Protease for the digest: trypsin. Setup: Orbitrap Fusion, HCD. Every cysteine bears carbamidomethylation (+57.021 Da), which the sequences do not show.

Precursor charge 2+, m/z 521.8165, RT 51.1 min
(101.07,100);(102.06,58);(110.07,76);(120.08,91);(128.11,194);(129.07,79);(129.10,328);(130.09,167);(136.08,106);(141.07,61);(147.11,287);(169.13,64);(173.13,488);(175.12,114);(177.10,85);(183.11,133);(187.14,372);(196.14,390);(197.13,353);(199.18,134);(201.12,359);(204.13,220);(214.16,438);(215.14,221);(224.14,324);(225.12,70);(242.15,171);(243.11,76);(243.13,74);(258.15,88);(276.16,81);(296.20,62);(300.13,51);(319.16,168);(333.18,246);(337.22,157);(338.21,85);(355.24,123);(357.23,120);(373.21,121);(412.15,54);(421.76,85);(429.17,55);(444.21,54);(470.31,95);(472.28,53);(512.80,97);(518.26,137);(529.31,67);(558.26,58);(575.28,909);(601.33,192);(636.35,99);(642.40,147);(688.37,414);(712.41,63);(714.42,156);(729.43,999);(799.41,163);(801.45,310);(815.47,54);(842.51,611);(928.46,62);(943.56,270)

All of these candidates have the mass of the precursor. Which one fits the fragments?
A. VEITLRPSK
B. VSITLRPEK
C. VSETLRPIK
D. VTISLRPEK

D. Looking at matched b and y ions, we get 3 for A, 7 for B, 3 for C and 11 for D.

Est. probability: 0.99
Ion assignments:
147.11,y1+
276.16,y2+
373.21,y3+
529.31,y4+
642.40,y5+
729.43,y6+
842.51,y7+
421.76,y7++
943.56,y8+
472.28,y8++
201.12,b2+
129.10,y1-H2O+
130.09,y1-NH3+
258.15,y2-H2O+
712.41,y6-NH3+
183.11,b2-H2O+
296.20,b3-H2O+
173.13,a2+
357.23,internal SLR
470.31,internal ISLR
102.06,immonium E
Probably co-isolated: QLLIGGQGEK, charge 2, m/z 521.80; its peaks: b2+ 242.15, y3+ 333.18, b3+ 355.24, y5+ 518.26, y6+ 575.28, y7+ 688.37, y8+ 801.45